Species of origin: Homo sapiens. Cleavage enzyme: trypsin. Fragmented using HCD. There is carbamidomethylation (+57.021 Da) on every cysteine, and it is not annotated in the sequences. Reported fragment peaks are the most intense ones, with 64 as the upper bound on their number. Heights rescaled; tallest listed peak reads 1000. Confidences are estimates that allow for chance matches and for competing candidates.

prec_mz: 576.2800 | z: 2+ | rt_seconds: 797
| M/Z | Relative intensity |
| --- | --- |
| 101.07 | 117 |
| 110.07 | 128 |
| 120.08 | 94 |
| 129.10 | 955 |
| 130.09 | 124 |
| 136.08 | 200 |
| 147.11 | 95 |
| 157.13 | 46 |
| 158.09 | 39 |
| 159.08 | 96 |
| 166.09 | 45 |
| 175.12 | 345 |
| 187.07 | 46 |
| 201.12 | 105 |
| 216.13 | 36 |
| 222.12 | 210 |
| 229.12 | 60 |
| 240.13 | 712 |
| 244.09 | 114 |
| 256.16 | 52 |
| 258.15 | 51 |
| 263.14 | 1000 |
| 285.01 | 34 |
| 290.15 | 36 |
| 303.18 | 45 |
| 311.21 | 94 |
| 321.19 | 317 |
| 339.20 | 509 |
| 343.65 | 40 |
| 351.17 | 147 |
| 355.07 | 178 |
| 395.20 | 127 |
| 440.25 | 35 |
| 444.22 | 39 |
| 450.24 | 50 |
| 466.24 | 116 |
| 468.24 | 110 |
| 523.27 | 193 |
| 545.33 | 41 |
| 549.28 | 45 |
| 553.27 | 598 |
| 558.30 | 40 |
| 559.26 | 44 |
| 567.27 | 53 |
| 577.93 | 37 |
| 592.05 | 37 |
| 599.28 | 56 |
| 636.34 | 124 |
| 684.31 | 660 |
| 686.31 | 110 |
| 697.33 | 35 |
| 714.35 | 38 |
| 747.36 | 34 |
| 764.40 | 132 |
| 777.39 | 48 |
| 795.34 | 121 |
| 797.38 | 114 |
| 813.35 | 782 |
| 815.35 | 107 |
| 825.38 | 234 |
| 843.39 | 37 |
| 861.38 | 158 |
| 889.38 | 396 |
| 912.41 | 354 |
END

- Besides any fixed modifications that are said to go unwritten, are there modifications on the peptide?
  Yes - cyclisation to pyroglutamate on the N-terminus.

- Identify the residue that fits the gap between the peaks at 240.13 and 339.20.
  Taking the difference yields 99.07, in agreement with valine (V), residue mass 99.07.

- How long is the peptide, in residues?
  9 residues in total.

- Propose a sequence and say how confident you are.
  1. (-17.03)-QKVEMSYQR, probability 99%

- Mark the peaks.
  immonium Q 101.07
immonium Y 136.08
y(1)-NH3 158.09
y(1) 175.12
int VE-CO 201.12
b(2)-H2O 222.12
int VE 229.12
b(2) 240.13
y(2) 303.18
a(3) 311.21
b(3)-H2O 321.19
b(3) 339.20
a(4) 440.25
b(4)-H2O 450.24
y(3) 466.24
b(4) 468.24
y(4) 553.27
precursor-H2O^2 567.27
b(5) 599.28
y(5) 684.31
y(6)-H2O 795.34
y(6) 813.35

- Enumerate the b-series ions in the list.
  b2, b3, b4 and b5.

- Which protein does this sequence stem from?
  UMP-CMP kinase 2, mitochondrial (CMPK2, Q5EBM0), residues 408 to 416.

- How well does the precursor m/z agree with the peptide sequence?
  Against the calculated m/z of 576.2793, the error is +1.2 ppm.